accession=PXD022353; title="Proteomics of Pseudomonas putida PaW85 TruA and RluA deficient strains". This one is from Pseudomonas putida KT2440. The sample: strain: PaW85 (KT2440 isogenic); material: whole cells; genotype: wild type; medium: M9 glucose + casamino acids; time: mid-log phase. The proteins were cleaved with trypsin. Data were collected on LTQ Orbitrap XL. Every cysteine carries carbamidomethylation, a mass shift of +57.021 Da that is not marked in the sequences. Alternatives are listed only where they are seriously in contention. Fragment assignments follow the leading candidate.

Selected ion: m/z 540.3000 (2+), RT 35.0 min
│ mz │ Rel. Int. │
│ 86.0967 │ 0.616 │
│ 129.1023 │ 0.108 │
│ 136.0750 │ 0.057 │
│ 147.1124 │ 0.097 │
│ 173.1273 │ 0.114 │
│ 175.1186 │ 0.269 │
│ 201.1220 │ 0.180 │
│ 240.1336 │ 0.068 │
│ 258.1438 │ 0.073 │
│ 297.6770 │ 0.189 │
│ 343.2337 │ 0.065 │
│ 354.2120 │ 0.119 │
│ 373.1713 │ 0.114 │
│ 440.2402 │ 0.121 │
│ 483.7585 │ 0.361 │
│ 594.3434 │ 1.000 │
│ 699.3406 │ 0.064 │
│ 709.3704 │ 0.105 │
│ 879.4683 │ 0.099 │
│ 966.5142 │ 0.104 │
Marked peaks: y1 = 175.1186; y5 = 594.3434; y5²⁺ = 297.6770; y6 = 709.3704; y8 = 879.4683; y8²⁺ = 440.2402; y9 = 966.5142; y9²⁺ = 483.7585; b2 = 201.1220; b3 = 258.1438; b3-H2O = 240.1336; a2 = 173.1273; SGID internal = 373.1713; immonium L/I = 86.0967
Best candidate: ISGIDPGHKR, probability 0.99
Modifications: none | Chemical formula: C46H78N16O14 | Error: -2.7 ppm | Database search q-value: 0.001 | Order not shown by the fragments: P6-K9